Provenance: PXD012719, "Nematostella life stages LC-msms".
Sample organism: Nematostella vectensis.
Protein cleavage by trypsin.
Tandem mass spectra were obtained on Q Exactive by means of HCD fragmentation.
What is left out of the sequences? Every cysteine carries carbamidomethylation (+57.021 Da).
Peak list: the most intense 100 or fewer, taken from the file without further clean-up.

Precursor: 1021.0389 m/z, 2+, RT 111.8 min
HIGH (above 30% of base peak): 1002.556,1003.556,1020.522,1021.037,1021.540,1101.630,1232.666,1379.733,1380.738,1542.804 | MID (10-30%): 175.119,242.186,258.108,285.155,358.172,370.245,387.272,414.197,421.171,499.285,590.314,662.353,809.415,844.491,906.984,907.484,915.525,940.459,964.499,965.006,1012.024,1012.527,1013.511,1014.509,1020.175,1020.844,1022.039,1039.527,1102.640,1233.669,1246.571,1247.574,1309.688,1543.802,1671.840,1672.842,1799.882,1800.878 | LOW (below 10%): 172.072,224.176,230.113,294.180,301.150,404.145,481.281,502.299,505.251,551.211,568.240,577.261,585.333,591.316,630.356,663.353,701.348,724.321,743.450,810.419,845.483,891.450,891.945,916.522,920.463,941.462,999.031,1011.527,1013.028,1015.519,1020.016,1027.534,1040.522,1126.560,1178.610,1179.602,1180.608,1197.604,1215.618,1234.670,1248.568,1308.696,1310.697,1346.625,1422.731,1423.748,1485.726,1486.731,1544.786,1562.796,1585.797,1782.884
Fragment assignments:
175.119	y1
387.272	y3
502.299	y4
630.356	y5
844.491	y7
915.525	y8
1002.556	y9
1101.630	y10
1232.666	y11
1379.733	y12
1542.804	y13
1671.840	y14
1799.882	y15
964.499	y16++
242.186	b2
370.245	b3
499.285	b4
662.353	b5
809.415	b6
940.459	b7
1039.527	b8
1126.560	b9
1197.604	b10
1782.884	y15-NH3
891.450	y15-H2O++
224.176	b2-H2O
481.281	b4-H2O
1011.527	a8
1021.037	precursor++
230.113	int QE-CO
258.108	int QE
421.171	int QEY
568.240	int QEYF
663.353	b5 isotope
810.419	b6 isotope
891.945	y15-H2O++ isotope
916.522	y8 isotope
941.462	b7 isotope
965.006	y16++ isotope
1003.556	y9 isotope
1021.540	precursor++ isotope
1022.039	precursor++ 2nd isotope
1040.522	b8 isotope
1102.640	y10 isotope
1233.669	y11 isotope
1234.670	y11 2nd isotope
1380.738	y12 isotope
1543.802	y13 isotope
1672.842	y14 isotope
1800.878	y15 isotope
Peptide candidates:
- LKQEYFMVSATLQDIVR (high)
Chemical formula: C92H149N23O27S
Mass error: -4.0 ppm
Explained intensity: 69%
Cleavages seen: 14 of 16
Measured neutral mass: 2040.063 Da